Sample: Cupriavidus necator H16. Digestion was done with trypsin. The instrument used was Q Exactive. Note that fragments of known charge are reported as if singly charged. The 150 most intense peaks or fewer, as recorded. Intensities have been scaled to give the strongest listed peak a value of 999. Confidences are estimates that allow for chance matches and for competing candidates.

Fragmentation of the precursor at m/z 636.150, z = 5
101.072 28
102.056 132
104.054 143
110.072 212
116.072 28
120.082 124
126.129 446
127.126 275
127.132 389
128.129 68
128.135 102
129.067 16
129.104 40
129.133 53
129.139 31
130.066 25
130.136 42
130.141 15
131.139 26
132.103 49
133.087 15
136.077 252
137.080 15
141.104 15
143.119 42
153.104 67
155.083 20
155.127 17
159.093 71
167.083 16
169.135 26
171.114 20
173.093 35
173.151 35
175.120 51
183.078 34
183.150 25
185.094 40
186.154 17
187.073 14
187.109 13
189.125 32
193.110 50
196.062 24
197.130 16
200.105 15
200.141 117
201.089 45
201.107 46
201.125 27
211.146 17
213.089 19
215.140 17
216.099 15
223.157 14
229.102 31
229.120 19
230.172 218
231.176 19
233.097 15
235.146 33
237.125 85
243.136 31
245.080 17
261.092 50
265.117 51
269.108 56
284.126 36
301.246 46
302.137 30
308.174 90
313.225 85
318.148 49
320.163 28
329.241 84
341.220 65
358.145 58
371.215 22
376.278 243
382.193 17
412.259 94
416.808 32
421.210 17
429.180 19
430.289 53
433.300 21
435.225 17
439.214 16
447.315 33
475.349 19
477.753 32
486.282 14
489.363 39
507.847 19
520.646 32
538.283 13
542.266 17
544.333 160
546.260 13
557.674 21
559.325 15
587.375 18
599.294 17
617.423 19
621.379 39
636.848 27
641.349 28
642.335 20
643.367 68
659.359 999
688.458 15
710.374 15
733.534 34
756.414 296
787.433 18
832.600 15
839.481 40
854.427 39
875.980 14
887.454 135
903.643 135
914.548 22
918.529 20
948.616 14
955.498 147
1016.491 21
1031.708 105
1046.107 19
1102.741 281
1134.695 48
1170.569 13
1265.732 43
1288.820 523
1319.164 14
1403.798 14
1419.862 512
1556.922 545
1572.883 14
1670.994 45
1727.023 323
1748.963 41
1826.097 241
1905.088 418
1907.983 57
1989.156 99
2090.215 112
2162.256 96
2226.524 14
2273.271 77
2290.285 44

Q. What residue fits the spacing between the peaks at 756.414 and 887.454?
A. gap=131.040; residue=methionine (M); residue mass=131.040

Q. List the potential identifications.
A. [TMT6plex]-VTNDPMEATYVGIHMWAQAVK[TMT6plex]K[TMT6plex], 99%

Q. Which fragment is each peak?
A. 376.278 -> y(1), 733.534 -> y(2), 832.600 -> y(3), 416.808 -> y(3)++, 903.643 -> y(4), 1031.708 -> y(5), 1102.741 -> y(6), 1288.820 -> y(7), 1419.862 -> y(8), 1556.922 -> y(9), 1727.023 -> y(11), 1826.097 -> y(12), 1989.156 -> y(13), 2090.215 -> y(14), 2290.285 -> y(16), 329.241 -> b(1), 430.289 -> b(2), 544.333 -> b(3), 659.359 -> b(4), 756.414 -> b(5), 887.454 -> b(6), 1016.491 -> b(7), 507.847 -> y(5)-NH3++, 2273.271 -> y(16)-NH3, 641.349 -> b(4)-H2O, 642.335 -> b(4)-NH3, 1170.569 -> b(9)-H2O, 301.246 -> a(1), 143.119 -> internal-GI-CO, 155.083 -> internal-AT-H2O, 171.114 -> internal-GI, 173.093 -> internal-AT, 183.078 -> internal-EA-H2O, 185.094 -> internal-DP-CO, 200.105 -> internal-AQ, 201.089 -> internal-EA, 201.107 -> internal-PM-CO, 213.089 -> internal-DP, 216.099 -> internal-TN, 229.102 -> internal-PM, 233.097 -> internal-ME-CO, 261.092 -> internal-ME, 269.108 -> internal-HM, 284.126 -> internal-EAT-H2O, 302.137 -> internal-EAT, 308.174 -> internal-GIH, 320.163 -> internal-YVG, 358.145 -> internal-PME, 382.193 -> internal-IHM, 421.210 -> internal-TYVG, 429.180 -> internal-PMEA, 435.225 -> internal-ATYV, 439.214 -> internal-GIHM, 101.072 -> Imm-Q, 102.056 -> Imm-E, 104.054 -> Imm-M, 110.072 -> Imm-H, 136.077 -> Imm-Y, 159.093 -> Imm-W, 230.172 -> whole tag, 126.129 -> reporter ion, 127.126 -> reporter ion, 127.132 -> reporter ion, 128.129 -> reporter ion, 128.135 -> reporter ion, 129.133 -> reporter ion, 129.139 -> reporter ion, 130.136 -> reporter ion, 130.141 -> reporter ion, 131.139 -> reporter ion, 137.080 -> Imm-Y isotope, 231.176 -> whole tag isotope

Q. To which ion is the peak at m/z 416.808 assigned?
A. The peak at m/z 416.808 is y(3)++: the last 3 residues (VKK), charge 2+.

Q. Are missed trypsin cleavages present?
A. After K21; 1 in total.

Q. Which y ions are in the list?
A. y1, y2, y3, y4, y5, y6, y7, y8, y9, y11, y12, y13, y14 and y16.

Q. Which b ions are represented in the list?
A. b1, b2, b3, b4, b5, b6 and b7.